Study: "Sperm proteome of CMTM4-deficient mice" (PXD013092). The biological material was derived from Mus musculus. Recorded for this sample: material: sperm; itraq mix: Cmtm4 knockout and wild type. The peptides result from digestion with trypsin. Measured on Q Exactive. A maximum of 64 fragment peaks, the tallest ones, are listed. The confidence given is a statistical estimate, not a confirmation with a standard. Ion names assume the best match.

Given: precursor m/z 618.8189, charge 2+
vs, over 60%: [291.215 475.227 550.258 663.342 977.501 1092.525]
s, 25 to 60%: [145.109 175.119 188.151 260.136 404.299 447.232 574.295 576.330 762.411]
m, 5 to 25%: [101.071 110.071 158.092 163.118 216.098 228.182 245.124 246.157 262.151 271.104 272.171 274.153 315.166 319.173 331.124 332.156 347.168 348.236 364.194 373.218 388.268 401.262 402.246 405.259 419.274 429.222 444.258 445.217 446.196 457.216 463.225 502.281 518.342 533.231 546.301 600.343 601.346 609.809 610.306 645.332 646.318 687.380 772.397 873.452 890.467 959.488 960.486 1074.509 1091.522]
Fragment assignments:
175.12: y1
262.15: y2
463.23: y5
550.26: y6
663.34: y7
762.41: y8
890.47: y9
977.50: y10
260.14: b1
347.17: b2
475.23: b3
574.30: b4
687.38: b5
158.09: y1-NH3
245.12: y2-NH3
332.16: y3-NH3
445.22: y5-H2O
446.20: y5-NH3
533.23: y6-NH3
645.33: y7-H2O
646.32: y7-NH3
959.49: y10-H2O
457.22: b3-H2O
319.17: a2
447.23: a3
546.30: a4
609.81: precursor-H2O^2+
610.31: precursor-NH3^2+
216.10: internal-SQ
315.17: internal-SQV
101.07: Q immonium
145.11: intact tag
960.49: y10-H2O iso1
Assignment: [+144.1021]-DSQVLSGGSSR
Reliability: 99%
Modified residues: an iTRAQ 4-plex tag on the N-terminus
Calculated monoisotopic mass: 1235.6228 Da
Explained intensity: 58%
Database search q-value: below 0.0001
From protein: Spermatogenesis associated 31 subfamily D, member 1B (Spata31d1b, E9QA57)
Residues: 662-672
Precursor neutral mass: 1235.623 Da
Order not shown by the fragments: G7-S9